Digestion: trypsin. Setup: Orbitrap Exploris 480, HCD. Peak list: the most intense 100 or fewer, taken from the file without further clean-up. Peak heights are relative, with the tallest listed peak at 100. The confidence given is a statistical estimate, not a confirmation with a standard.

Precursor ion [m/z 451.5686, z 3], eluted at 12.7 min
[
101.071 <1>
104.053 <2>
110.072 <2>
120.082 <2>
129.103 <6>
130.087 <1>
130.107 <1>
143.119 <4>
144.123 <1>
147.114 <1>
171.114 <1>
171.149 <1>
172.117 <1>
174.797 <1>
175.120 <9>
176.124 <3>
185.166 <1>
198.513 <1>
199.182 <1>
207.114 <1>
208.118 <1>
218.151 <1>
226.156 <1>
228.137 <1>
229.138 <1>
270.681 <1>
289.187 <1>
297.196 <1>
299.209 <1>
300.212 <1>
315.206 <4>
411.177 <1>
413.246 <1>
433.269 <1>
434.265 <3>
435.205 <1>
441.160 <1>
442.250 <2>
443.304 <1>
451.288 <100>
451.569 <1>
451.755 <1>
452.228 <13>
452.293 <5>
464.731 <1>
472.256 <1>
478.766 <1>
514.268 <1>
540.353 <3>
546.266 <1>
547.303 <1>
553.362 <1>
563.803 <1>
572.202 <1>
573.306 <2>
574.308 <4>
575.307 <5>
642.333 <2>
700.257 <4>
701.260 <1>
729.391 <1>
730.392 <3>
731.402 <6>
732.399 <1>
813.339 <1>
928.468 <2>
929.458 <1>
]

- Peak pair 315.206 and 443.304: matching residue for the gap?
  Difference 128.098, in line with lysine (K) (residue mass 128.095).

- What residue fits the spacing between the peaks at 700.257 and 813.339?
  The gap comes to 113.082. The residue that fits is leucine or isoleucine (L/I), residue mass 113.084.

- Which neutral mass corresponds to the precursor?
  The neutral mass is 1351.684 Da, from (m/z − 1.00728) × 3.

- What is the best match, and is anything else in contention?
  GAMHGMDIPKPAK
Estimated confidence: 99%

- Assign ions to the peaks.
  147.114 y1 +K; 218.151 y2 +A; 315.206 y3 +P; 443.304 y4 +K; 540.353 y5 +P; 270.681 y5^2; 478.766 y9^2; 547.303 y10^2 +H; 700.257 b7; 813.339 b8 +I; 129.103 y1-H2O; 130.087 y1-NH3; 297.196 y3-H2O; 101.071 a2; 451.569 precursor^3; 441.160 internal-HGMD; 104.053 imm. M; 110.072 imm. H; 130.107 y1-H2O M+1; 701.260 b7 M+1
Probable co-eluting peptide: GLGVTEAPR (2+, m/z 450.25): 171.114 b2; 175.120 y1; 228.137 b3; 472.256 y4; 573.306 y5; 729.391 y7